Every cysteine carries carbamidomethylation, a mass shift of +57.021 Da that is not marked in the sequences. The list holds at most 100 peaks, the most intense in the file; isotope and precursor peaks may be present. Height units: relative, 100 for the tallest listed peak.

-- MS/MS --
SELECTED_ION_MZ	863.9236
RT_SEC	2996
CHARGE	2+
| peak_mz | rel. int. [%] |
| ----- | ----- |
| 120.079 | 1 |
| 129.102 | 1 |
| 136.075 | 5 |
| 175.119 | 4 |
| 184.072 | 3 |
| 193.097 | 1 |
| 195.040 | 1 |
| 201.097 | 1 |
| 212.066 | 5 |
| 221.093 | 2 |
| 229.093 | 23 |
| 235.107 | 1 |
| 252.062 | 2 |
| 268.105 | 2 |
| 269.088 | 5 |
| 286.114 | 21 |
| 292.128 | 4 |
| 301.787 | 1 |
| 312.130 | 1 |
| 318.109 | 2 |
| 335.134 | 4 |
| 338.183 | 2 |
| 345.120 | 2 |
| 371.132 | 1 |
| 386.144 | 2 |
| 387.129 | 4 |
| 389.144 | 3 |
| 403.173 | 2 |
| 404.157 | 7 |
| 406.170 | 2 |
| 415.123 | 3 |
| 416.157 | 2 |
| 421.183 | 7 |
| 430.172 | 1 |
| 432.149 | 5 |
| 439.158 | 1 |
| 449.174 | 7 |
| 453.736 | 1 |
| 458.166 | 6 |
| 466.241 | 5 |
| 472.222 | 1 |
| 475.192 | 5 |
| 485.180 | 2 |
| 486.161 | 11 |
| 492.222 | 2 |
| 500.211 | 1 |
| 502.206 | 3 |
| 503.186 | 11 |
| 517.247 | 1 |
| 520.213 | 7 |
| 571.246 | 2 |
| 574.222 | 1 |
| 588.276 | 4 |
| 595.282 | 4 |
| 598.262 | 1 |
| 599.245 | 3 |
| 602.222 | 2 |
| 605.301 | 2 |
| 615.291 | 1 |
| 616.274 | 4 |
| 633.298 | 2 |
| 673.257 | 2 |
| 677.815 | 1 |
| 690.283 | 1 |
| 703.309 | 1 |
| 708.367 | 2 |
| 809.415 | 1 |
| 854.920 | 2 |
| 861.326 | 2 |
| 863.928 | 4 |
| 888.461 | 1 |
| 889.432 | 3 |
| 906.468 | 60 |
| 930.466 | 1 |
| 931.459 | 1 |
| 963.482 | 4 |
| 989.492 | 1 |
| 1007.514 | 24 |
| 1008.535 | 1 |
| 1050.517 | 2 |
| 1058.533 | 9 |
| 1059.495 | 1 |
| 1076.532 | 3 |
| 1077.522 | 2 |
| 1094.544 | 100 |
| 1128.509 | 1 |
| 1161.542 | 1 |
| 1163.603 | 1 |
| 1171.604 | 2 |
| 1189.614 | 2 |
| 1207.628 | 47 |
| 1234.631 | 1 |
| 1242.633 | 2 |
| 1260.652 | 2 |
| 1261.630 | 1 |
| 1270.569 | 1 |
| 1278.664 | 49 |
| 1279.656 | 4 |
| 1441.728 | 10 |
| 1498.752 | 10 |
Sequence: NNGYAISTPTLEQYR, confident
PTMs: none
Calculated mass: 1725.8322 Da
Error: +0.3 ppm
Cleavages seen: 13 of 14
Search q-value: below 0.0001
From protein: 2-oxoisovalerate dehydrogenase subunit alpha (SMACR_00684, A0A8S8ZZA9)
Matched peaks: 136.075: imm. Y, 175.119: y1, 193.097: int GY-CO, 201.097: a2, 212.066: b2-NH3, 221.093: int GY, 229.093: b2, 235.107: int YA, 268.105: b3-H2O, 269.088: b3-NH3, 286.114: b3, 292.128: int QY, 335.134: int NGY, 338.183: y2, 406.170: int NGYA, 421.183: a4, 432.149: b4-NH3, 449.174: b4, 453.736: y7^2, 466.241: y3, 492.222: a5, 502.206: b5-H2O, 503.186: b5-NH3, 520.213: b5, 595.282: y4, 605.301: a6, 615.291: b6-H2O, 616.274: b6-NH3, 633.298: b6, 703.309: b7-NH3, 708.367: y5, 809.415: y6, 854.920: prec-H2O^2, 863.928: prec^2, 888.461: y7-H2O, 889.432: y7-NH3, 906.468: y7, 1007.514: y8, 1076.532: y9-H2O, 1094.544: y9, 1189.614: y10-H2O, 1207.628: y10, 1260.652: y11-H2O, 1261.630: y11-NH3, 1278.664: y11, 1279.656: y11+i, 1441.728: y12, 1498.752: y13

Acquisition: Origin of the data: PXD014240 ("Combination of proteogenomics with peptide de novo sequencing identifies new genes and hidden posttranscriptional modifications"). Species of origin: Sordaria macrospora. Experimental condition: strain: R19027 (wild type); genotype: wild type; genome: PRJNA391581; material: mycelium; time: 7 days; medium: BMM liquid medium; method: trypsin digestion, pH 8. The proteins had been digested by trypsin.